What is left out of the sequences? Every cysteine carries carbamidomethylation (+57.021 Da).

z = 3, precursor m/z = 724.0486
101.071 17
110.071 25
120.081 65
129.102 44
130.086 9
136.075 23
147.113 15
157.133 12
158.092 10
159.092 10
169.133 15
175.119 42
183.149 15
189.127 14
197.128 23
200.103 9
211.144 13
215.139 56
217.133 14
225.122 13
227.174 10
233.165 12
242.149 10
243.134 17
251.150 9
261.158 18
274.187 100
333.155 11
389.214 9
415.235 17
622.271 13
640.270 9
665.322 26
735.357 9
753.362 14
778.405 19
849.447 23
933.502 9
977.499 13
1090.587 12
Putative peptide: ELMEHLKAQLQALFEDVR, secure, 99%
Modifications: none; Molecular formula: C96H156N26O29S; Calculated mass: 2169.1252 Da; Intensity explained: 69%; Observed mass: 2169.124 Da; Order not fixed by the main ion series: E1-L2, M3-H5, K7-Q9, F14-E15
Marked peaks: {"274.187": "y2", "120.081": "imm F", "215.139": "a2", "175.119": "y1", "665.322": "y5", "110.071": "imm H", "849.447": "y7", "778.405": "y6", "261.158": "int(LF)", "243.134": "b2", "101.071": "imm Q", "753.362": "b6", "622.271": "b5-H2O", "225.122": "b2-H2O", "977.499": "y8", "233.165": "int(LF-CO)", "1090.587": "y9", "242.149": "int(QL)", "158.092": "y1-NH3", "640.270": "b5", "735.357": "b6-H2O", "200.103": "int(AQ)", "389.214": "y3", "251.150": "int(HL)"}

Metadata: Experimental condition: run type: standard. Fragmentation method: HCD. The sample consists of synthetic peptides.